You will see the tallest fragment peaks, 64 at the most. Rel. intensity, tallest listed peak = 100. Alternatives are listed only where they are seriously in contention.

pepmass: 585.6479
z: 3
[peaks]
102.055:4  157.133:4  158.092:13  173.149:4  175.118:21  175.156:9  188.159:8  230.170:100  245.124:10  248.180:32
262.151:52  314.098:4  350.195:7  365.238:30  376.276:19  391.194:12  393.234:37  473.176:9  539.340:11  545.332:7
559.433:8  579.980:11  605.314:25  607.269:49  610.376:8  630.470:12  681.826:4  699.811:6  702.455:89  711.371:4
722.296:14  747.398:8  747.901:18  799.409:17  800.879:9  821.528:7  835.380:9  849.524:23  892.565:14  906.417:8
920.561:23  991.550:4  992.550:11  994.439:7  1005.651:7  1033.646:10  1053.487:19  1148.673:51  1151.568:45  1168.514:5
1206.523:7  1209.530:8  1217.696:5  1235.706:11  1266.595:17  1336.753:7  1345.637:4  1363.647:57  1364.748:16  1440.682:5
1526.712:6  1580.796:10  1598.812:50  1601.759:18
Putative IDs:
1. (+229.16)-K(+229.16)DFALDSEESR	99%
Modifications: a TMT 6/10/11-plex tag on the N-terminus and a TMT 6/10/11-plex tag on K1
Explained intensity: 52%
Protein's organism: Mus musculus
Neutral mass: 1753.922 Da
Labelled peaks: 102.06 is immonium E, 158.09 is y1-17, 175.12 is y1, 230.17 is tag ion, 245.12 is y2-17, 262.15 is y2, 391.19 is y3, 559.43 is a1, 607.27 is y5, 702.46 is b2, 722.30 is y6, 747.40 is b9^2, 821.53 is a3, 835.38 is y7, 849.52 is b3, 892.57 is a4, 906.42 is y8, 920.56 is b4, 1005.65 is a5, 1033.65 is b5, 1053.49 is y9, 1148.67 is b6, 1168.51 is y10, 1217.70 is b7-18, 1235.71 is b7, 1336.75 is a8, 1364.75 is b8

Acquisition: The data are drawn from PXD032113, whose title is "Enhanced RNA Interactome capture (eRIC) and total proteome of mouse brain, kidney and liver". Sample origin: Mus musculus. The digest was prepared with trypsin. Run on Orbitrap Fusion Lumos.